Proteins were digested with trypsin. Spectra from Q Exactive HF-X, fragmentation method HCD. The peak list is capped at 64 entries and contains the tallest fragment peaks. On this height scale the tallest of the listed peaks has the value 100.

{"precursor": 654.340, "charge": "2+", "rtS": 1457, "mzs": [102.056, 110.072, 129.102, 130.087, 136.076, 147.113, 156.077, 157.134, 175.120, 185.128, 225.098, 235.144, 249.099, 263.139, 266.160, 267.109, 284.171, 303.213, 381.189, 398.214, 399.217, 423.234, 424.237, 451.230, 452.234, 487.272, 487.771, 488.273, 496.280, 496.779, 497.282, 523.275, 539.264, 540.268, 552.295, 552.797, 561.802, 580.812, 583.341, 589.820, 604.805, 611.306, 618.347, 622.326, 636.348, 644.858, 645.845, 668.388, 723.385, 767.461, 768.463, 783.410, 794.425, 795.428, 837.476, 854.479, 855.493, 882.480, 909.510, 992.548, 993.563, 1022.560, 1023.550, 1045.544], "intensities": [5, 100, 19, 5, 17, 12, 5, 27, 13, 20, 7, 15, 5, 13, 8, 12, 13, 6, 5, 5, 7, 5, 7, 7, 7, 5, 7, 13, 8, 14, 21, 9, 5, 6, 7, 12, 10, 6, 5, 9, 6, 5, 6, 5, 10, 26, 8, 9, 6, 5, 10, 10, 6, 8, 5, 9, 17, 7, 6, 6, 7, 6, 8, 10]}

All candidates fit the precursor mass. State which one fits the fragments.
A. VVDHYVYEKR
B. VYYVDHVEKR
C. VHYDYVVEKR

Selected: B, VYYVDHVEKR.

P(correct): 0.99
Fragment assignments: immonium H at 110.072 | immonium Y at 136.076 | a2 at 235.144 | b2 at 263.139 | y1 at 175.120 | y8 at 1045.544 | y6 at 783.410 | y5 at 668.388 | y8^2 at 523.275 | y7 at 882.480 | internal VDHV at 451.230 | y9^2 at 604.805 | y2 at 303.213 | immonium E at 102.056